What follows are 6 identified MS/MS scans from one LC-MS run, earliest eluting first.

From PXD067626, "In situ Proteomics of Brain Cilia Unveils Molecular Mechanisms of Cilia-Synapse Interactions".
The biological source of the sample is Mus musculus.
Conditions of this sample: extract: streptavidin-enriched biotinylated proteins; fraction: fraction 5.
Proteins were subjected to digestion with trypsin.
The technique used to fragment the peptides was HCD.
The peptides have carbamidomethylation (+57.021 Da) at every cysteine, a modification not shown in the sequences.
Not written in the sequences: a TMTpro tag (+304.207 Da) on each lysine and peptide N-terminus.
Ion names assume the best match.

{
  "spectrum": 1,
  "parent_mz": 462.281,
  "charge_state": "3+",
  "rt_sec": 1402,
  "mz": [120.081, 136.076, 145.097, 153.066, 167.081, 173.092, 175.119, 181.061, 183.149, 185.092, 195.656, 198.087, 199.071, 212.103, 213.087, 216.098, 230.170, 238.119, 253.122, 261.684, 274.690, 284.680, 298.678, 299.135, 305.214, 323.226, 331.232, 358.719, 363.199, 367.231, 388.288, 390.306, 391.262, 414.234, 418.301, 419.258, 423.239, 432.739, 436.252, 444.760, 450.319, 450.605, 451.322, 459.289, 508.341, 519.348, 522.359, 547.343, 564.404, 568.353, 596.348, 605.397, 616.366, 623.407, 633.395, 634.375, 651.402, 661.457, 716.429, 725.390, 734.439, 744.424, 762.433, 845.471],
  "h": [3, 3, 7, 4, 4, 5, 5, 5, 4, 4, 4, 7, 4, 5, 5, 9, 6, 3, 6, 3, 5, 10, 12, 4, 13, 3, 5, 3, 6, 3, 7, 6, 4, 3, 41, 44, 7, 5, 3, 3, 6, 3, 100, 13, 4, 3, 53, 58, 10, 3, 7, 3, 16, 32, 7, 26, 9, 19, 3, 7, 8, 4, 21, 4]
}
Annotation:
145.097  TA-CO internal
173.092  TA internal
198.087  SQ-H2O internal
216.098  SQ internal
261.684  y2^2
305.214  intact tag
367.231  y4-H2O^2
390.306  a1
418.301  b1
451.322  y1
519.348  a2
522.359  y2
547.343  b2
605.397  y3-H2O
616.366  b3-H2O
623.407  y3
634.375  b3
734.439  y4-NH3
744.424  b4-H2O
762.433  b4
845.471  b5-H2O
Sequence: IESQTAK (prob. 95%)
Chemical formula: C48[13C]14H107N11[15N]4O19

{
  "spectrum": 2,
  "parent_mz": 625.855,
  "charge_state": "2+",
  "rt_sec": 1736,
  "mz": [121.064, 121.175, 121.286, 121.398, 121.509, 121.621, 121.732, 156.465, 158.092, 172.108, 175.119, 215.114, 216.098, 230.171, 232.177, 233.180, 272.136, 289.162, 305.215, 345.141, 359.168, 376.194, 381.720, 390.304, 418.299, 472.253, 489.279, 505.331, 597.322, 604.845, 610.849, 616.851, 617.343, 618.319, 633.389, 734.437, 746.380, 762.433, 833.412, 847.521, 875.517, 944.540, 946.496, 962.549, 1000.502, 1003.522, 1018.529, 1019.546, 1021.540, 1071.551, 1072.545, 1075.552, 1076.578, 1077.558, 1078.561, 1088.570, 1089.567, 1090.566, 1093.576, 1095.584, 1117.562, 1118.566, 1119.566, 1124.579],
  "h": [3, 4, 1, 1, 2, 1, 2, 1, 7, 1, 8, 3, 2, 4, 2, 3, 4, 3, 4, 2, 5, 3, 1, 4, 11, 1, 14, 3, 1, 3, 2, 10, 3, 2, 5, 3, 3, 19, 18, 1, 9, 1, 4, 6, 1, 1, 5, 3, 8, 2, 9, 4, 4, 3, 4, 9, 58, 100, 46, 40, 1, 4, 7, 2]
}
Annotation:
158.092  y1-NH3
175.119  y1
215.114  y2-NH3
272.136  y3-NH3
289.162  y3
305.215  intact tag
345.141  SQE internal
359.168  y4-NH3
376.194  y4
390.304  a1
418.299  b1
472.253  y5-NH3
489.279  y5
505.331  b2
616.851  p-H2O^2
617.343  p-NH3^2
618.319  y6
633.389  b3
734.437  a4
746.380  y7
762.433  b4
833.412  y8
847.521  a5
875.517  b5
944.540  b6-H2O
962.549  b6
Sequence: LSQELSGGR (prob. 99%)
Chemical formula: C46[13C]7H92N14[15N]2O18

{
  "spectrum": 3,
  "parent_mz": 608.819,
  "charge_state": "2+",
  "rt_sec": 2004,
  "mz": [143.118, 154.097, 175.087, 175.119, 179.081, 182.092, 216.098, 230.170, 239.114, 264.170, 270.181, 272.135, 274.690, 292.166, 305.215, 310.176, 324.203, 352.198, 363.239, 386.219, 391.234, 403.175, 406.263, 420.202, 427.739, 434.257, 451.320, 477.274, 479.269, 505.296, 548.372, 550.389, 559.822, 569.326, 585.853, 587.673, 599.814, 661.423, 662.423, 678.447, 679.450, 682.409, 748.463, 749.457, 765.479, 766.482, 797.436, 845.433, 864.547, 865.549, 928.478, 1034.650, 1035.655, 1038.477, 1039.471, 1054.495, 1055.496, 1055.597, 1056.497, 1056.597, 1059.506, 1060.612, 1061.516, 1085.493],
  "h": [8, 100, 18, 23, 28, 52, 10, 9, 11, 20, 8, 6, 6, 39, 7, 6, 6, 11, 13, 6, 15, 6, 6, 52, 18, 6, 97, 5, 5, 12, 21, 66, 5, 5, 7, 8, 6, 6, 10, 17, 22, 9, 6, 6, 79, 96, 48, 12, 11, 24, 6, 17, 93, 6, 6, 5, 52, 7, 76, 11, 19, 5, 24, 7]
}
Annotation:
175.119  y1
272.135  y2-NH3
305.215  intact tag
403.175  y3-NH3
406.263  b1
420.202  y3
569.326  b2
599.814  p-H2O^2
682.409  b3
797.436  b4
928.478  b5
Sequence: TYLDMNR (prob. 90%)
Chemical formula: C46[13C]7H86N12[15N]2O16S

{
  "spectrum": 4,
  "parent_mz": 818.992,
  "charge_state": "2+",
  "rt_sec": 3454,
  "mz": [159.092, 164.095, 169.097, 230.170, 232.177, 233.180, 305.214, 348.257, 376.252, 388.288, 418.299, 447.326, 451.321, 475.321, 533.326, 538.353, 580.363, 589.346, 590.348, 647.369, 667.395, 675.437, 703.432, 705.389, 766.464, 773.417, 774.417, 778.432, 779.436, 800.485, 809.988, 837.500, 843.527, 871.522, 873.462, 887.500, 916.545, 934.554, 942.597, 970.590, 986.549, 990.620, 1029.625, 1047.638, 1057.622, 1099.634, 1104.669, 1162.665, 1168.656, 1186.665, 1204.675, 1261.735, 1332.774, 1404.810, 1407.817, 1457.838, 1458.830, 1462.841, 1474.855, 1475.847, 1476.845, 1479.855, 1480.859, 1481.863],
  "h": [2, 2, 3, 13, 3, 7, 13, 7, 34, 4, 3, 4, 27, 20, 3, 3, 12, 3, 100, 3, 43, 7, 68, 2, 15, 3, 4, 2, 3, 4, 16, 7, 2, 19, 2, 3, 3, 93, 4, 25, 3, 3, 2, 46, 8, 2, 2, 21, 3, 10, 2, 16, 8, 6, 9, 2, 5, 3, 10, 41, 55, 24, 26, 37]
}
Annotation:
305.214  intact tag
418.299  b1
451.321  y1
533.326  b2
538.353  y2
647.369  b3
809.988  p-H2O^2
873.462  b5
986.549  b6
990.620  y6
1099.634  b7
1104.669  y7
1168.656  b8-H2O
1186.665  b8
Sequence: IDNPELISK (prob. 90%)
Chemical formula: C61[13C]14H127N13[15N]4O22

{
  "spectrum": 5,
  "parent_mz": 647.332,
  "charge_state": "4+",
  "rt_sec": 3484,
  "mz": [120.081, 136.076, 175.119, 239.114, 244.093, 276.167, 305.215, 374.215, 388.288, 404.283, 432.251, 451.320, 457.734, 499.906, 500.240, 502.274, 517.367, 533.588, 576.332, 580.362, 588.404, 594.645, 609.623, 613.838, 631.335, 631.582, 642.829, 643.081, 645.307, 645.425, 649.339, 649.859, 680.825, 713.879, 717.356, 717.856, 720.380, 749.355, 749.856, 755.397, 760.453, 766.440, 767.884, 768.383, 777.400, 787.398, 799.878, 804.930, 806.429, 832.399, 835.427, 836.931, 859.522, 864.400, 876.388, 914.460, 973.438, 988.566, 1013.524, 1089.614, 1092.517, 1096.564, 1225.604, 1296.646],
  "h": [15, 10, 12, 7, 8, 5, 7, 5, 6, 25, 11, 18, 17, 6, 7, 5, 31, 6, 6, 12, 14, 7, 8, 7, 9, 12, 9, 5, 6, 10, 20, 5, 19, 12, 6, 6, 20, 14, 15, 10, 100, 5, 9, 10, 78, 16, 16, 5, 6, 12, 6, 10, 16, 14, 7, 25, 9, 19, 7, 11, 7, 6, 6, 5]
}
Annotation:
120.081  imm. F
175.119  y1
239.114  TH internal
244.093  AGD internal
305.215  intact tag
374.215  y3
404.283  b1
457.734  y8^2
499.906  y13^3
500.240  y13^3 isotope
502.274  y4
517.367  b2
533.588  y14^3
588.404  b3
609.623  y16^3
613.838  b9^2
631.335  p-CH4SO^4
631.582  p-CH4SO^4 isotope
642.829  p-H2O^4
643.081  p-NH3^4
645.307  y11^2
645.425  b4
649.339  y5
680.825  y12^2
713.879  b11^2
717.356  y13-CH4SO^2
717.856  y13-CH4SO^2 isotope
720.380  y6
749.355  y13^2
749.856  y13^2 isotope
760.453  b5
767.884  y14-CH4SO^2
768.383  y14-CH4SO^2 isotope
777.400  y7
787.398  b12^2
799.878  y14^2
832.399  y15-CH4SO^2
836.931  b13^2
859.522  b6
864.400  y15^2
914.460  y8
988.566  b7
1013.524  y9
1089.614  b8
1096.564  y10-CH4SO
1225.604  y11-CH4SO
1296.646  y12-CH4SO
Sequence: VLAGDVETHAEM[Oxidation]VHGAFQAQR (prob. 99%)
Chemical formula: C105[13C]7H177N31[15N]2O35S

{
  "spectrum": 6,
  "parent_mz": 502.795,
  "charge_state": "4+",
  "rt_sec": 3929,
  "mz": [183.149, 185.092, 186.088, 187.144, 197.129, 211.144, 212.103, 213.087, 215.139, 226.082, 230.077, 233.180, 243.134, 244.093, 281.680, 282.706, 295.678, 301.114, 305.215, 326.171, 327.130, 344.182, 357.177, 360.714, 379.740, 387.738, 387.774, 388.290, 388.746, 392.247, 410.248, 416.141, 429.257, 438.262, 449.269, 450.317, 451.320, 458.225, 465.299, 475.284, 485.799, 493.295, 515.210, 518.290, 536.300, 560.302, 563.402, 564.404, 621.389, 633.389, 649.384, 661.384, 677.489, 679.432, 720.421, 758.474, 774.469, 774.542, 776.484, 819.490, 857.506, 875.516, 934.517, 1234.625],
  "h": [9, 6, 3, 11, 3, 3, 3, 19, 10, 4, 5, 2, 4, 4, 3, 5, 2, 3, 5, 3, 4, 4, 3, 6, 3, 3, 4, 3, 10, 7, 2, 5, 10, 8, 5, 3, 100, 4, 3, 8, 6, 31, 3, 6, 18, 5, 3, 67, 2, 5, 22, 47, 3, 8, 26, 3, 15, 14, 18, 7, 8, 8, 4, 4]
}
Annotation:
183.149  PI-CO internal
185.092  DP-CO internal
186.088  NA internal
211.144  PI internal
213.087  DP internal
230.077  DN internal
282.706  y2^2
301.114  DNA internal
305.215  intact tag
326.171  DPI internal
387.774  y4^2
392.247  b1
416.141  DNAD internal
449.269  b2
451.320  y1
518.290  b3-H2O
536.300  b3
564.404  y2
621.389  a4
649.384  b4
677.489  y3
720.421  b5
774.542  y4
819.490  b6
934.517  b7
1234.625  b10
Sequence: SGSLAVDNADPILK (prob. 99%)
Chemical formula: C76[13C]14H152N18[15N]4O28